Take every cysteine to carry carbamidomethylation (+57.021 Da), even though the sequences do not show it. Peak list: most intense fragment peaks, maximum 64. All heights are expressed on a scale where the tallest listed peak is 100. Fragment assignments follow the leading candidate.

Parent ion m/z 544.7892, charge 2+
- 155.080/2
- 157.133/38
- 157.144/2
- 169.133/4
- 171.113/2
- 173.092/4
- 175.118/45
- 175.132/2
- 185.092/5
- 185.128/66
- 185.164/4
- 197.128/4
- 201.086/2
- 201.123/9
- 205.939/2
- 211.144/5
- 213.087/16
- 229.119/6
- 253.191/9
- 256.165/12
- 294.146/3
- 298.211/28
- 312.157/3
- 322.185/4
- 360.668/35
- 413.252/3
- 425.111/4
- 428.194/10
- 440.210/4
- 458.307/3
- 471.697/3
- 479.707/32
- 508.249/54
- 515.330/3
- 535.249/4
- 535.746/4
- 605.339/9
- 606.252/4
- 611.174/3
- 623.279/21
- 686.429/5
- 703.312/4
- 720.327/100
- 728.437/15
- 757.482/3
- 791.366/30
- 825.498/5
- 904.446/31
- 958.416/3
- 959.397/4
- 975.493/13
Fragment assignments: y1 +R = 175.12, y4 +FAD = 508.25, y5 +D = 623.28, y6 +P = 720.33, y6^2+ = 360.67, y7 +A = 791.37, y8 +L = 904.45, y9 +A = 975.49, b2 +LA = 185.13, b3 +L = 298.21, y5-NH3 = 606.25, a2 = 157.13, internal-PD-CO = 185.09, internal-PD = 213.09, internal-ALA = 256.17
Interpretation: LALAPDFADR (confidence 99%)
Modifications: none
Calculated monoisotopic mass: 1087.5662 Da
Precursor error: -2.2 ppm
Source protein: Probable FAD-dependent oxidoreductase PA4991 (PA4991, Q9HUH4)
Location: 346-355
Taxon: Pseudomonas aeruginosa
Neutral mass: 1087.564 Da
Residues the ladder does not order: F7-D9

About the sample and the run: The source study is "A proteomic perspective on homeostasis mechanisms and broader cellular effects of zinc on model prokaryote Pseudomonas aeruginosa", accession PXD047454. Organism: Pseudomonas aeruginosa PAO1. Sample details: material: cells; medium: M9 minimal medium; time: 16 h (mid-log phase). The protease used was trypsin. Measurements were performed with Q Exactive as the instrument.